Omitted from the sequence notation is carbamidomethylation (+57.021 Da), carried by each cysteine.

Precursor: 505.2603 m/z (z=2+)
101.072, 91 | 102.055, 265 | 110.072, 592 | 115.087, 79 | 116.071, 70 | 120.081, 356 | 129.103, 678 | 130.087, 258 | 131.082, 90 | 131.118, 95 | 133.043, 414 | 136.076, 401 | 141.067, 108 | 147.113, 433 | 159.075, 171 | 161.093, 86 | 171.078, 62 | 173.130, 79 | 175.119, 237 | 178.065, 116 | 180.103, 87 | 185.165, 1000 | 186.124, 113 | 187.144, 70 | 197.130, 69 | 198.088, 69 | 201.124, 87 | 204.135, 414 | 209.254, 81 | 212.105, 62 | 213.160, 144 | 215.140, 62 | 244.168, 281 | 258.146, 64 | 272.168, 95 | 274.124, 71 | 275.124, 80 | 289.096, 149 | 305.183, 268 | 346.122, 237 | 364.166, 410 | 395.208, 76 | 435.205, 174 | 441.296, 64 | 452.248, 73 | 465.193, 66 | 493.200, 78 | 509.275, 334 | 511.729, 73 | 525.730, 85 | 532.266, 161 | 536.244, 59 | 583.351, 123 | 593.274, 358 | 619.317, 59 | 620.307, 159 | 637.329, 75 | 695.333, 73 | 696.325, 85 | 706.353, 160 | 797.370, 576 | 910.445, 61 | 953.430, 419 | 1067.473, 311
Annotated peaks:
101.07,Q immonium
120.08,F immonium
129.10,y1-H2O+
130.09,y1-NH3+
133.04,C(cam) immonium
147.11,y1+
185.17,a2+
186.12,y2-H2O+
204.14,y2+
213.16,b2+
305.18,y3+
452.25,y4+
509.28,y5+
619.32,y6-H2O+
620.31,y6-NH3+
637.33,y6+
797.37,y7+
910.45,y8+
Suggested sequence: VICQGFTGK - very strong
Mods: only the fixed ones; Precursor mass error: -0.2 ppm; Matched intensity: 45%; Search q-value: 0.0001; Order not shown by the fragments: none

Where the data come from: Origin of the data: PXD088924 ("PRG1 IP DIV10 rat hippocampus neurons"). This sample is of Rattus norvegicus origin. Experimental condition: material: primary hippocampal neurons, immunoprecipitate; time: 10 days in vitro. Digestion was done with trypsin. The instrument in this experiment was Q Exactive HF-X. Charge deconvolution was applied to those fragments whose charge was readable.